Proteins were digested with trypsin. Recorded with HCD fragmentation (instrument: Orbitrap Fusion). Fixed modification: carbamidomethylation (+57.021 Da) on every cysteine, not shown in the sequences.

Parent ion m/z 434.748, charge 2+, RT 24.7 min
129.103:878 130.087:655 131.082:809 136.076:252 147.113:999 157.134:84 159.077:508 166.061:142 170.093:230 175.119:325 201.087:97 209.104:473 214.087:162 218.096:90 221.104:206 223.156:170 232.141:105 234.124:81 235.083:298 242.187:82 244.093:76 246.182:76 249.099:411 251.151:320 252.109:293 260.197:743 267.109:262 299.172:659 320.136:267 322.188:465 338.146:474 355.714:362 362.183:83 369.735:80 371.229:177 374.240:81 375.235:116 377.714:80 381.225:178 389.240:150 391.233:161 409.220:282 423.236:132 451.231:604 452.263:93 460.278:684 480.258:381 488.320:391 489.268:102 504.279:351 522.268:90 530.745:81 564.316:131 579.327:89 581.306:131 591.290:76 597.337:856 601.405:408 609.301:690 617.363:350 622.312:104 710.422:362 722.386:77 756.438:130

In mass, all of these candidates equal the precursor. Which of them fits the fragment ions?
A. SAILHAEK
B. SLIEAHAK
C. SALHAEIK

Candidate C. Matched b and y ions per candidate: 8 for A, 3 for B and 14 for C.

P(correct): 0.99
Fragment annotation: 147.113 (y1), 129.103 (y1-H2O), 597.337 (y5), 131.082 (a2), 260.197 (y2), 609.301 (b6), 460.278 (y4), 299.172 (y5^2), 130.087 (y1-NH3), 451.231 (int(LHAE)), 159.077 (b2), 338.146 (int(HAE)), 209.104 (int(HA)), 322.188 (int(ALH)), 480.258 (b5), 710.422 (y6), 355.714 (y6^2), 251.151 (int(LH)), 409.220 (b4), 320.136 (int(HAE-H2O)), 381.225 (a4), 371.229 (y3-H2O), 223.156 (int(LH-CO)), 391.233 (y7^2), 389.240 (y3), 581.306 (a6), 201.087 (int(AE)), 452.263 (a5), 579.327 (y5-H2O), 242.187 (y2-H2O), 722.386 (b7), 591.290 (b6-H2O)